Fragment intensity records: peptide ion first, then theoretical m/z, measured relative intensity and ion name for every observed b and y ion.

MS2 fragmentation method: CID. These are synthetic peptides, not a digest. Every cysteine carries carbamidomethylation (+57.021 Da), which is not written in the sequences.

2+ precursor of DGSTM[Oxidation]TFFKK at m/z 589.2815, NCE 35
173.056	10	b2
260.088	15	b3
275.208	35	y2
335.700	2	y5++
361.135	10	b4
422.276	55	y3
459.741	86	y7++
503.257	86	y8++
508.171	14	b5
516.229	8	b9++
531.768	999	y9++
569.345	37	y4
609.218	7	b6
670.392	95	y5
756.287	14	b7
817.428	62	y6
903.355	28	b8
918.475	51	y7
1005.507	10	y8
1031.450	31	b9
1062.529	1	y9

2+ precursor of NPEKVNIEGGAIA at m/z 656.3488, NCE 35
203.139	46	y2
212.103	23	b2
274.176	7	y3
331.198	8	y4
341.146	48	b3
388.219	46	y5
398.222	7	b7++
469.241	160	b4
486.280	11	y10++
491.254	33	b9++
517.262	175	y6
519.764	54	b10++
550.801	47	y11++
555.283	977	b11++
568.309	157	b5
599.327	218	y12++
611.825	999	b12++
630.346	72	y7
682.352	96	b6
744.389	69	y8
795.436	308	b7
843.457	219	y9
924.479	200	b8
971.552	77	y10
981.500	73	b9
1038.521	46	b10
1100.595	24	y11
1109.559	482	b11
1197.647	2	y12
1222.643	2	b12

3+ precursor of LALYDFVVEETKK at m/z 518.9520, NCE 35
147.113	1	y1
185.128	207	b2
188.631	1	y3++
253.153	31	y4++
275.208	2	y2
298.213	38	b3
317.674	1	y5++
367.208	9	y6++
376.255	8	y3
416.742	8	y7++
461.276	12	b4
490.277	51	y8++
505.298	11	y4
547.790	48	y9++
576.303	9	b5
629.322	419	y10++
634.341	22	y5
685.864	999	y11++
721.382	721	y12++
723.371	31	b6
733.409	36	y6
822.440	11	b7
832.477	11	y7
921.508	3	b8
979.546	8	y8
1050.551	1	b9
1094.573	8	y9
1179.593	1	b10
1257.636	1	y10
1280.641	1	b11

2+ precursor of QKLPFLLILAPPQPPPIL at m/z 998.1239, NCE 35
342.239	18	y3
370.245	9	b3
439.292	79	y4
467.298	2	b4
533.855	2	b9++
536.344	363	y5
569.373	3	b10++
614.366	5	b5
664.403	8	y6
666.426	3	b12++
727.450	30	b6
730.455	1	b13++
761.456	13	y7
778.982	3	b14++
840.534	39	b7
858.508	999	y8
876.035	10	b16++
929.545	142	y9
932.577	21	b17++
953.618	52	b8
1042.630	65	y10
1066.702	81	b9
1137.739	570	b10
1155.714	53	y11
1234.792	9	b11
1268.798	20	y12
1331.845	5	b12
1381.882	8	y13
1459.904	234	b13
1528.950	1	y14
1556.956	13	b14
1626.003	19	y15
1654.009	2	b15
1739.087	4	y16
1751.062	1	b16
1864.146	1	b17

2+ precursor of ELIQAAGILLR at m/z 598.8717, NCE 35
175.119	52	y1
243.134	175	b2
286.200	3	y5++
288.203	280	y2
356.218	108	b3
357.237	29	y7++
401.287	729	y3
421.266	125	y8++
477.808	424	y9++
484.277	96	b4
514.371	163	y4
534.350	15	y10++
555.314	259	b5
571.393	999	y5
626.351	211	b6
642.430	663	y6
683.372	71	b7
713.467	607	y7
796.456	189	b8
841.525	506	y8
909.540	127	b9
954.609	130	y9
1022.624	69	b10
1067.693	2	y10

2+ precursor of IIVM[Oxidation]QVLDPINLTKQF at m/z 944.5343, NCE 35
294.145	52	y2
326.244	14	b3
422.240	127	y3
473.279	32	b4
523.287	125	y4
538.293	8	y9++
601.338	58	b5
636.372	105	y5
644.369	4	y11++
700.406	243	b6
708.398	7	y12++
750.414	999	y6
781.916	128	y13++
813.490	293	b7
831.450	186	y14++
861.995	519	b15++
928.517	272	b8
960.551	395	y8
1025.570	57	b9
1075.578	385	y9
1138.654	745	b10
1188.662	248	y10
1252.697	78	b11
1287.731	68	y11
1365.781	207	b12
1415.789	31	y12
1466.829	161	b13
1562.825	24	y13
1594.924	137	b14
1661.893	11	y14
1722.982	1	b15

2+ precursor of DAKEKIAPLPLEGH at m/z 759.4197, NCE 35
213.098	12	y2
315.166	45	b3
342.141	87	y3
417.229	5	y8++
427.243	35	b8++
444.209	207	b4
455.225	34	y4
532.311	19	b10++
552.278	999	y5
572.304	177	b5
588.853	23	b11++
602.340	36	y11++
653.374	56	b12++
665.362	85	y6
666.388	266	y12++
681.885	40	b13++
685.388	382	b6
701.906	405	y13++
756.425	1	b7
762.414	184	y7
833.452	917	y8
853.478	44	b8
946.536	430	y9
966.562	542	b9
1063.615	21	b10
1074.631	279	y10
1176.699	114	b11
1203.673	163	y11
1305.741	196	b12
1331.768	4	y12
1362.763	209	b13
1402.805	1	y13

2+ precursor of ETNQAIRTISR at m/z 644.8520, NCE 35
231.098	11	b2
262.151	62	y2
316.696	8	y5++
345.140	13	b3
373.238	8	y6++
375.235	60	y3
407.214	3	b7++
408.756	27	y7++
472.785	90	y8++
473.199	90	b4
476.283	208	y4
514.280	6	b9++
529.807	69	y9++
544.236	40	b5
580.331	999	y10++
632.384	21	y5
657.320	12	b6
745.468	12	y6
813.421	75	b7
816.505	18	y7
914.469	30	b8
944.564	3	y8
1027.553	85	b9
1058.607	2	y9
1114.585	155	b10
1159.654	1	y10

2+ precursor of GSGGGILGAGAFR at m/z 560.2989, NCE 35
175.119	19	y1
202.082	3	b3
259.104	15	b4
316.125	27	b5
322.187	87	y2
346.198	4	y7++
393.224	97	y3
429.209	171	b6
431.251	4	y9++
450.246	314	y4
459.761	10	y10++
488.272	111	y11++
521.283	160	y5
531.788	29	y12++
542.293	414	b7
578.305	999	y6
599.315	36	b8
670.352	109	b9
691.389	908	y7
727.373	28	b10
798.410	48	b11
804.473	79	y8
861.494	57	y9
918.516	19	y10
945.479	31	b12
975.537	14	y11

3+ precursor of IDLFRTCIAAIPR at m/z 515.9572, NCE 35
175.119	32	y1
193.132	2	y3++
228.650	5	y4++
229.118	113	b2
264.169	24	y5++
272.172	48	y2
320.711	27	y6++
323.190	5	b5++
342.202	36	b3
373.713	10	b6++
385.256	97	y3
400.726	20	y7++
451.250	34	y8++
453.729	133	b7++
456.293	270	y4
489.271	74	b4
510.271	59	b8++
527.330	359	y5
529.300	100	y9++
545.789	142	b9++
581.308	77	b10++
602.835	189	y10++
637.850	26	b11++
640.414	66	y6
645.372	25	b5
659.377	999	y11++
686.376	5	b12++
716.890	385	y12++
746.420	10	b6
800.445	6	y7
901.492	10	y8
906.450	76	b7
1019.534	23	b8
1090.571	3	b9
1161.609	4	b10
1274.693	1	b11

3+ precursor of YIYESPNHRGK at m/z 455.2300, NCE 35
147.113	3	y1
204.134	24	y2
249.151	999	y4++
277.155	414	b2
306.172	2	y5++
354.699	22	y6++
360.235	5	y3
398.215	191	y7++
440.218	69	b3
462.736	89	y8++
497.294	8	y4
569.261	22	b4
600.810	243	y10++
609.289	8	b10++
611.337	4	y5
656.293	3	b5
708.390	8	y6
753.345	1	b6
795.422	5	y7
867.388	1	b7
924.465	1	y8
1004.447	1	b8
1087.528	1	y9

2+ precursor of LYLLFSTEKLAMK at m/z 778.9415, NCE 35
277.155	257	b2
278.153	106	y2
349.190	72	y3
360.210	7	y6++
390.239	313	b3
410.733	10	y7++
454.250	8	y8++
462.274	83	y4
503.323	68	b4
527.784	89	y9++
548.308	11	b9++
584.326	230	y10++
590.369	155	y5
640.868	588	y11++
650.391	119	b5
705.889	43	b12++
719.412	128	y6
722.399	201	y12++
737.423	47	b6
820.460	151	y7
838.471	6	b7
907.492	675	y8
967.513	49	b8
1054.560	999	y9
1095.609	31	b9
1167.644	385	y10
1208.693	117	b10
1279.730	200	b11
1280.728	238	y11
1410.770	136	b12
1443.792	3	y12

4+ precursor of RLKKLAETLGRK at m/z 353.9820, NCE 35
101.743	2	y2+++
147.113	33	y1
152.111	3	y2++
180.621	27	y3++
192.127	1	y5+++
199.647	11	b3++
213.827	26	b5+++
235.141	6	y6+++
237.163	80	y4++
237.506	80	b6+++
258.820	2	y7+++
263.695	577	b4++
270.192	147	b2
280.520	9	b7+++
287.687	324	y5++
296.515	33	y8+++
303.214	24	y2
314.203	94	b8+++
320.237	208	b5++
339.213	466	y9+++
355.755	5	b6++
360.235	525	y3
381.912	33	y10+++
387.727	386	y7++
398.287	527	b3
419.606	11	y11+++
420.277	285	b7++
444.269	999	y8++
470.801	602	b8++
473.319	145	y4
508.317	128	y9++
526.382	64	b4
527.343	41	b9++
572.364	34	y10++
574.367	86	y5
628.906	4	y11++
633.904	3	b11++
639.466	8	b5
703.410	47	y6
710.504	4	b6
774.447	11	y7
839.546	1	b7
887.531	2	y8
1015.626	1	y9

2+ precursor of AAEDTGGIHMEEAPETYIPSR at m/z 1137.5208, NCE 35
359.204	191	y3
387.151	2	b4
472.288	105	y4
488.199	8	b5
492.216	3	b10++
545.220	8	b6
556.737	29	b11++
602.242	22	b7
621.259	1	b12++
635.351	57	y5
646.312	1	y11++
705.304	2	b14++
711.832	7	y12++
715.326	56	b8
736.399	210	y6
780.362	128	y13++
820.349	4	b16++
836.904	17	y14++
852.385	289	b9
865.414	73	y15++
865.441	73	y7
893.925	94	y16++
944.449	482	y17++
962.494	999	y8
983.425	257	b10
1001.962	143	y18++
1033.531	447	y9
1050.465	1	b20++
1066.484	102	y19++
1102.002	16	y20++
1112.468	184	b11
1162.574	266	y10
1241.510	302	b12
1291.616	423	y11
1312.547	514	b13
1409.600	14	b14
1422.657	391	y12
1538.643	110	b15
1559.716	487	y13
1639.690	44	b16
1672.800	39	y14
1729.821	25	y15
1786.843	28	y16
1802.754	72	b17
1887.891	14	y17
1915.838	248	b18